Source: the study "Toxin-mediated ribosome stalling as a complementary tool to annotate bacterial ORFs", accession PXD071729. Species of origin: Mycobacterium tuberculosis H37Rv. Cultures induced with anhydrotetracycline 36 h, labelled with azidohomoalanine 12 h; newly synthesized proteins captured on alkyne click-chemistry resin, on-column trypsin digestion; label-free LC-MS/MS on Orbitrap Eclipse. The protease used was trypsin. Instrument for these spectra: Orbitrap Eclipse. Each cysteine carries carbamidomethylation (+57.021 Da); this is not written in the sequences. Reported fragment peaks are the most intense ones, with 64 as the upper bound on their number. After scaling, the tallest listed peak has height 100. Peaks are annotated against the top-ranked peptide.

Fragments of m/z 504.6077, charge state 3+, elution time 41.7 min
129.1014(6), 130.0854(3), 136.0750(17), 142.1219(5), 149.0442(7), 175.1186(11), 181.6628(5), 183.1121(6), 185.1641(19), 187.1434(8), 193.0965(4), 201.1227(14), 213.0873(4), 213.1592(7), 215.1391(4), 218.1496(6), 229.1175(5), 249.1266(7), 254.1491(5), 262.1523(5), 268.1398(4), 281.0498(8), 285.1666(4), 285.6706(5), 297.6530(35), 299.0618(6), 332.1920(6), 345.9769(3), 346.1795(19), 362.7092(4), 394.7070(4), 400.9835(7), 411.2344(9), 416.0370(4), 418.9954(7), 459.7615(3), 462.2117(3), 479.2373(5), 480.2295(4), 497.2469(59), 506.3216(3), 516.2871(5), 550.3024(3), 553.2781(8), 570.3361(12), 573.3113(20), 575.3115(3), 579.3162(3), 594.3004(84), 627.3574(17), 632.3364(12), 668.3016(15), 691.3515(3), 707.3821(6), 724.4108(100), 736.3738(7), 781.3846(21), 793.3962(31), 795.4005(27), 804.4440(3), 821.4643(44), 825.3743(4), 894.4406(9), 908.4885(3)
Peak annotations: 175.12 y1; 213.09 int. PD; 249.13 b4++; 268.14 b2-NH3; 285.17 b2; 285.67 y5++; 297.65 b5++; 346.18 b6++; 362.71 y7++; 394.71 b7++; 411.23 y8++; 459.76 y9++; 479.24 b4-H2O; 497.25 b4; 550.30 int. PGPGQL; 570.34 y5; 594.30 b5; 627.36 y6; 691.35 b6; 707.38 y7-NH3; 724.41 y7; 804.44 y8-NH3; 821.46 y8
Proposed sequence: QRPDPPPPGPGQLR 99%
Modified residues: none; Share of listed intensity explained: 56%; Bonds covered: 8 of 13; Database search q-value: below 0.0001; Taxon: Mycobacterium tuberculosis; Neutral mass: 1510.801 Da; Residues whose order the peaks leave open: Q1-R2, P3-D4, P10-L13
Probably co-isolated: VLYGGSVNAK (2+, m/z 504.28): 213.16 b2; 218.15 y2; 332.19 y3; 575.31 y6; 632.34 y7; 795.40 y8; 908.49 y9